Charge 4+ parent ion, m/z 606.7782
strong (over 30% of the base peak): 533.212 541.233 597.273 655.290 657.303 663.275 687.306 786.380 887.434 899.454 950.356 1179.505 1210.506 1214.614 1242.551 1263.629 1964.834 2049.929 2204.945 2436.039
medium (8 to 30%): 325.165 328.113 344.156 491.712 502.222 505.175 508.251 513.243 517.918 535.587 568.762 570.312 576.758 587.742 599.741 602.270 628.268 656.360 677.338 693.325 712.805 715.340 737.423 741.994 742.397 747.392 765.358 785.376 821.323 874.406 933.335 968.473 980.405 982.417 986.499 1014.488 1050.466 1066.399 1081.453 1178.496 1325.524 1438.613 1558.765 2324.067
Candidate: TVETRDGQVIN(+0.98)ETSQHHDDLE (90%)
Modified residues: deamidation on N11
Calculated monoisotopic mass: 2423.0837 Da
Precursor error: +0.0 ppm
Bonds covered: 8 of 20
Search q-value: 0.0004
Source protein: Vimentin (VIM, P08670)
Residues: 446-466
Organism: Homo sapiens
Order not shown by the fragments: T1-V2, E3-Q8, S14-H16, H17-E21
What each peak is:
628.268: y(5)
980.405: y(8)
1081.453: y(9)
541.233: y(9)^2
1210.506: y(10)
1325.524: y(11)
663.275: y(11)^2
1438.613: y(12)
513.243: y(13)^3
741.994: y(19)^3
887.434: b(8)
986.499: b(9)
1214.614: b(11)
968.473: b(9)-18
602.270: precursor-18^4

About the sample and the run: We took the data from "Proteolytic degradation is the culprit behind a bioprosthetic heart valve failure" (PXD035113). Sample organism: Homo sapiens. The proteins underwent trypsin digestion. Instrument: maXis.